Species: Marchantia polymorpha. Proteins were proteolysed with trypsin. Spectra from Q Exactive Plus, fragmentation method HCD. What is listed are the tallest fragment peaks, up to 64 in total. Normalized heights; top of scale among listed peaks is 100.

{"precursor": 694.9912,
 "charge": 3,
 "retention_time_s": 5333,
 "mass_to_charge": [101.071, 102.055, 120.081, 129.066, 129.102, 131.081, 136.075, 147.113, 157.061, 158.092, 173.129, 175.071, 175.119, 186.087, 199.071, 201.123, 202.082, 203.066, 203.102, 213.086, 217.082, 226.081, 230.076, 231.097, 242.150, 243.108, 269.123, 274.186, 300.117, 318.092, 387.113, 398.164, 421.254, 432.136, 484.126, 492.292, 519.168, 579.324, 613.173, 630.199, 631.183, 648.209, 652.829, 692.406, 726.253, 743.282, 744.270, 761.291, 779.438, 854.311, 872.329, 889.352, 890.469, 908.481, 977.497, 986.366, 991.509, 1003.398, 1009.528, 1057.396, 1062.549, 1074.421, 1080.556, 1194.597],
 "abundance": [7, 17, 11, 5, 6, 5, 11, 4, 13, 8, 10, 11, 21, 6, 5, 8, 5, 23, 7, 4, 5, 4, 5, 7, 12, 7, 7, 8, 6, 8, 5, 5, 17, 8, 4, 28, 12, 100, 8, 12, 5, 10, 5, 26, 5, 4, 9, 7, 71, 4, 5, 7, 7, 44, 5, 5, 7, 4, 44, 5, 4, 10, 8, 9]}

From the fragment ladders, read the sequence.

The precursor has m/z 694.9912 and charge 3+, which gives a neutral mass of 2081.952 Da.

y ladder, starting at 19.018 for water plus a proton, read from the C-terminus:
y1 175.119: +156.101 = R
y2 274.186: +99.067 = V
y3 421.254: +147.068 = F
y4 492.292: +71.038 = A
y5 579.324: +87.032 = S
y6 692.406: +113.082 = L/I
y7 779.438: +87.032 = S
y8 908.481: +129.043 = E
y9 1009.528: +101.047 = T
y10 1080.556: +71.028 = A
y11 1194.597: +114.041 = N
From the last y ion to the intact peptide (MH+): 888.36 = an unassigned stretch

Reading the b ions from the N-terminus, with a proton (1.007) as the start:
b2 203.066: +202.059 = tentatively A + M, or D + S, order unknown
b3 318.092: +115.026 = D
b4 432.136: +114.044 = N
b5 519.168: +87.032 = S
b6 648.209: +129.041 = E
b7 761.291: +113.082 = L/I
b8 889.352: +128.061 = Q
b9 1003.398: +114.046 = N
b10 1074.421: +71.023 = A

Combined: <202.059>DNSELQNATESLSAFVR. These steps give only the mass of each gap. L stands for leucine or isoleucine, which have the same mass.

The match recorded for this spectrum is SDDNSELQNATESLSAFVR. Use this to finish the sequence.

SD accounts for the 202.059 gap (calc. 202.059).
Total: 2081.950 Da calculated, 2081.952 Da from the precursor.

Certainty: 0.99
Matched peaks: {"immonium Q": 101.07, "immonium E": 102.06, "immonium F": 120.08, "y1-NH3": 158.09, "int SL-CO": 173.13, "a2": 175.07, "y1": 175.12, "int NA": 186.09, "int SE-H2O": 199.07, "int SL": 201.12, "int NS": 202.08, "b2": 203.07, "int TE-CO": 203.10, "int TE-H2O": 213.09, "int SE": 217.08, "int DN": 230.08, "int TE": 231.10, "int LQ": 242.15, "int QN": 243.11, "y2": 274.19, "b3": 318.09, "y3": 421.25, "b4": 432.14, "y4": 492.29, "b5": 519.17, "y5": 579.32, "b6-H2O": 630.20, "b6-NH3": 631.18, "b6": 648.21, "y12-H2O^2+": 652.83, "y6": 692.41, "b7-H2O": 743.28, "b7-NH3": 744.27, "b7": 761.29, "y7": 779.44, "b8-NH3": 872.33, "b8": 889.35, "y8-H2O": 890.47, "y8": 908.48, "b9-NH3": 986.37, "y9-H2O": 991.51, "b9": 1003.40, "y9": 1009.53, "b10-NH3": 1057.40, "y10-H2O": 1062.55, "b10": 1074.42, "y10": 1080.56, "y11": 1194.60}